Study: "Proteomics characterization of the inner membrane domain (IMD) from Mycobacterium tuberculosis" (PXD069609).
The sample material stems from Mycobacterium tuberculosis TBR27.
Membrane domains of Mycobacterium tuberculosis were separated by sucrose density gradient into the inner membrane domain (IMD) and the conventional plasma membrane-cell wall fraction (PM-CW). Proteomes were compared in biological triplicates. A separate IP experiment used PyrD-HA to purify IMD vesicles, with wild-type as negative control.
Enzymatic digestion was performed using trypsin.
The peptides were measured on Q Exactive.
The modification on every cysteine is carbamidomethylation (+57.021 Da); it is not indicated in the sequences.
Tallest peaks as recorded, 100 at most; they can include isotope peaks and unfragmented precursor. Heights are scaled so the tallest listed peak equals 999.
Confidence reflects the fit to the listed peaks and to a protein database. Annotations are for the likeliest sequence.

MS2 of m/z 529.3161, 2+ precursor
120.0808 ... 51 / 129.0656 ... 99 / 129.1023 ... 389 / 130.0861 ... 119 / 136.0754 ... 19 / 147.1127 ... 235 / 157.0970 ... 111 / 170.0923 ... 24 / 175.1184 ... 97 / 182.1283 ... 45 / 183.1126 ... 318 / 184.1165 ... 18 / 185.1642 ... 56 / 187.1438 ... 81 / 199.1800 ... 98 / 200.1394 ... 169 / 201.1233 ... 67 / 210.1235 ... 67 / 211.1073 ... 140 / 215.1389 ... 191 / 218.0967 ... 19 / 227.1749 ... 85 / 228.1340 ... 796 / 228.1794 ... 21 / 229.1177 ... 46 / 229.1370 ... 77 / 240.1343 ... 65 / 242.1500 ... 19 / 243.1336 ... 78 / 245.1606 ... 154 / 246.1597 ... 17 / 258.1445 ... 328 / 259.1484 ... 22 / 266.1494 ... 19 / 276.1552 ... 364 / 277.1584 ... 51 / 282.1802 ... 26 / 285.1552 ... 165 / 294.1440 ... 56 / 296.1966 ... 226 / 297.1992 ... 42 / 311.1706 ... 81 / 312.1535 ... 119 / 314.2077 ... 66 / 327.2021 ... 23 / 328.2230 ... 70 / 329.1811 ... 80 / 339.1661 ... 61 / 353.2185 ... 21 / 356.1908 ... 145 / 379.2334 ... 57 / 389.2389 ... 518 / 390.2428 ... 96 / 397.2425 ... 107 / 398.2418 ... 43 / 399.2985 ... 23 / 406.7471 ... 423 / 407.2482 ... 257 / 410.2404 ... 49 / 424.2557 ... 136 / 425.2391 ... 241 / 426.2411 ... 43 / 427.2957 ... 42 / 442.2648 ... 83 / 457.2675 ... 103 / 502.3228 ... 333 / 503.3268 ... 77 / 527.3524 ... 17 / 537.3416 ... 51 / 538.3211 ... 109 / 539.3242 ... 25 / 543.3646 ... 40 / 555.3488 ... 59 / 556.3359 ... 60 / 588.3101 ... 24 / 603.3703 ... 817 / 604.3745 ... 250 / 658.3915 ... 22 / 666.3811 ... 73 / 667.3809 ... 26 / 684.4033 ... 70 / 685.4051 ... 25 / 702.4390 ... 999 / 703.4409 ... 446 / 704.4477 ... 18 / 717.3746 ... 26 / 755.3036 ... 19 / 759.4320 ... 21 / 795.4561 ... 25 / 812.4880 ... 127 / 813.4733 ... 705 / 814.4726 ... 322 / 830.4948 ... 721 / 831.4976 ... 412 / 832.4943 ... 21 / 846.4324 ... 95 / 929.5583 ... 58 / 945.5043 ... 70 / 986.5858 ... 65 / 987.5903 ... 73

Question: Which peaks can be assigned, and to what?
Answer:
702.44	y(6)
603.37	y(5)
228.13	b(3)
830.49	y(7)
813.47	y(7)-NH3
389.24	y(3)
703.44	y(6) 13C
406.75	y(7)-H2O²⁺
831.50	y(7) 13C
129.10	y(1)-H2O
276.16	y(2)
502.32	y(4)
258.14	y(2)-H2O
814.47	y(7)-NH3 13C
183.11	internal-VT-H2O
407.25	y(7)-H2O²⁺ 13C
604.37	y(5) 13C
147.11	y(1)
296.20	internal-VTL-H2O
215.14	internal-TL
200.14	a(3)
285.16	internal-GVQ
356.19	b(4)
812.49	y(7)-H2O
130.09	y(1)-NH3
157.10	internal-GV
457.27	internal-TLLE
129.07	b(2)
199.18	internal-LL-CO
390.24	y(3) 13C
227.17	internal-LL
442.26	internal-QVTL
311.17	internal-QVT-H2O
187.14	internal-TL-CO
329.18	internal-QVT
243.13	internal-LE
503.33	y(4) 13C
229.14	b(3) 13C
987.59	y(9) 13C
328.22	internal-TLL
210.12	b(3)-H2O
201.12	internal-VT
314.21	internal-VTL
986.59	y(9)
339.17	b(4)-NH3
929.56	y(8)
277.16	y(2) 13C
427.30	internal-VTLL
297.20	internal-VTL-H2O 13C
327.20	internal-VQV
259.15	y(2)-H2O 13C
832.49	y(7) 13C2
228.18	internal-LL 13C
704.45	y(6) 13C2
184.12	internal-VT-H2O 13C

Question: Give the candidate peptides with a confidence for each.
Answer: AGVQVTLLEK
Posterior probability: 0.99
Lower-ranked matches: none